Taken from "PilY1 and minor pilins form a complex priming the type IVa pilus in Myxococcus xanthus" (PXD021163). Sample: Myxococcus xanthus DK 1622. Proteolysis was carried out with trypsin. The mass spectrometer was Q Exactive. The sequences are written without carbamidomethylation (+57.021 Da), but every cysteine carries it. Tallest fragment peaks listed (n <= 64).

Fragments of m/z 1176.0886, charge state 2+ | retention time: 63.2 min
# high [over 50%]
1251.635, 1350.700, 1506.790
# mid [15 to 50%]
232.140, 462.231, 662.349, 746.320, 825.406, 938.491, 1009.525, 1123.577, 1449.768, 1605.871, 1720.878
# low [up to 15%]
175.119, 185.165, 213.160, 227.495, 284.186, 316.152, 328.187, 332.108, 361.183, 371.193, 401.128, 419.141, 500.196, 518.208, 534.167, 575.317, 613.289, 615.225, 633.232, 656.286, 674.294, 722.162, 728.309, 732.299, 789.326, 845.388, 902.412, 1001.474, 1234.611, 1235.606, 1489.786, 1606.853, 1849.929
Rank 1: VIDSSEDVGVVQNALYSITEGR (prob. 99%)
PTMs: none
Precursor error: -1.1 ppm
Explained intensity: 87%
Cleavages seen: 19 of 21
Species: Myxococcus xanthus
Fragment annotation:
1506.79	y14
1350.70	y12
1251.64	y11
662.35	y6
462.23	y4
825.41	y7
1123.58	y10
746.32	b7
232.14	y2
1720.88	y16
1449.77	y13
1605.87	y15
938.49	y8
1009.53	y9
185.17	a2
328.19	b3
902.41	b9
175.12	y1
575.32	y5
419.14	internal-DSSE
213.16	b2
361.18	y3
845.39	b8
1001.47	b10
1849.93	y17
332.11	internal-SED
1235.61	y11-NH3 M+1
728.31	b7-H2O
1234.61	y11-NH3
316.15	internal-IDS
371.19	internal-DVGV